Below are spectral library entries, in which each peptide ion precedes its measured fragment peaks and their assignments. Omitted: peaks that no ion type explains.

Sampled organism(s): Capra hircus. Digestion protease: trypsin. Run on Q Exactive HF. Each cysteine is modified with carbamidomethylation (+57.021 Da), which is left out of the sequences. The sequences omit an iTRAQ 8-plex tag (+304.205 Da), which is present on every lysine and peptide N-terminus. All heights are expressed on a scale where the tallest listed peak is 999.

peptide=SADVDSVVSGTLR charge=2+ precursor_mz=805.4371
112.087 58 immonium R-NH3
158.092 75 y1-NH3+
175.119 509 y1+
187.108 78 internal-SV
228.098 44 internal-SGT-H2O
246.110 64 internal-SGT
271.177 72 y2-NH3+
288.203 64 y2+
364.247 55 a1+
392.241 276 b1+
401.201 36 internal-VDSV
429.249 47 y4-NH3+
435.281 47 a2+
445.268 34 b2-H2O+
446.273 84 y4+
463.278 94 b2+
516.272 57 y5-NH3+
533.301 125 y5+
578.303 436 b3+
615.343 37 y6-NH3+
632.369 97 y6+
677.371 81 b4+
731.445 86 y7+
792.397 200 b5+
796.431 59 precursor-H2O++
800.469 93 y8-H2O+
818.472 999 y8+
851.436 37 a6+
861.420 124 b6-H2O+
879.429 180 b6+
916.471 49 y9-NH3+
933.500 202 y9+
960.484 80 b7-H2O+
978.502 134 b7+
1014.562 52 y10-H2O+
1032.568 547 y10+
1077.581 45 b8+
1147.595 212 y11+
1218.632 256 y12+
Confidence: confident

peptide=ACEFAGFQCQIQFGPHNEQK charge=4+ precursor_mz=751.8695
101.071 374 immonium Q
102.055 131 immonium E
110.071 217 immonium H
129.066 151 internal-AG
133.043 239 immonium C(cam)
177.102 280 internal-GF-CO
205.098 111 internal-GF
207.123 68 internal-PH-CO
214.156 56 internal-QI-CO
235.119 97 internal-PH
242.150 89 internal-QI
276.135 150 internal-FQ
289.096 393 internal-QC
292.140 44 internal-GPH
376.246 541 b1+
417.155 53 internal-QCQ
451.314 198 y1+
480.263 115 y5++
508.283 68 a2+
528.790 92 y6++
536.280 263 b2+
557.299 150 y7++
562.351 61 y2-NH3+
579.373 97 y2+
630.834 200 y8++
637.325 162 a3+
665.320 999 b3+
685.857 117 y9-H2O++
686.352 152 y9-NH3++
690.412 46 y3-H2O+
694.867 48 y9++
708.420 126 y3+
784.392 160 a4+
812.387 517 b4+
822.458 205 y4+
855.429 57 a5+
883.426 330 b5+
940.446 672 b6+
959.518 97 y5+
1056.566 82 y6+
1059.514 97 a7+
1087.515 149 b7+
1113.591 160 y7+
1215.572 65 b8+
1260.660 88 y8+
1371.701 43 y9-NH3+
Confidence: confident

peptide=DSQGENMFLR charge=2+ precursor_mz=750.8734
175.118 999 y1+
305.212 231 tag ion
420.235 687 b1+
549.283 256 y4-NH3+
566.311 240 y4+
635.330 257 b3+
680.356 290 y5+
935.432 434 b6+
994.480 248 y8+
1081.507 987 y9+
Confidence: confident

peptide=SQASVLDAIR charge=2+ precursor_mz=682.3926
112.087 50 immonium R-NH3
157.133 71 internal-AI-CO
158.092 82 y1-NH3+
175.119 589 y1+
185.128 57 internal-AI
187.071 25 internal-DA
187.108 24 internal-SV
229.119 19 internal-LD
271.176 73 y2-NH3+
287.135 38 internal-QAS
288.203 42 y2+
300.156 69 internal-LDA
328.186 25 internal-VLD
342.213 48 y3-NH3+
359.240 815 y3+
364.246 24 a1+
392.240 152 b1+
415.219 19 internal-SVLD
457.239 55 y4-NH3+
474.265 88 y4+
492.302 30 a2+
502.290 44 b2-H2O+
520.298 119 b2+
563.338 28 a3+
570.330 21 y5-NH3+
587.353 95 y5+
591.335 103 b3+
660.357 96 b4-H2O+
673.391 44 precursor-H2O++
673.880 35 precursor-NH3++
678.367 140 b4+
686.418 68 y6+
749.438 44 a5+
759.426 61 b5-H2O+
773.449 174 y7+
777.435 114 b5+
844.488 213 y8+
890.519 38 b6+
955.520 74 y9-NH3+
972.547 181 y9+
1005.545 160 b7+
1059.578 999 b8-NH3+
1076.587 65 b8+
Confidence: confident

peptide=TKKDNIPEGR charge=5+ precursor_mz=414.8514
112.087 52 immonium R-NH3
158.092 135 y1-NH3+
175.119 170 y1+
215.115 60 y2-NH3+
229.622 205 y4++
232.140 353 y2+
284.125 40 internal-PEG
343.170 30 y3-H2O+
344.157 28 y3-NH3+
361.184 153 y3+
406.260 51 b1+
410.776 40 b2-H2O++
419.780 126 b2++
424.288 148 b3+++
440.220 70 y4-H2O+
441.210 65 y4-NH3+
458.235 999 y4+
462.630 382 b4+++
500.643 351 b5+++
Confidence: confident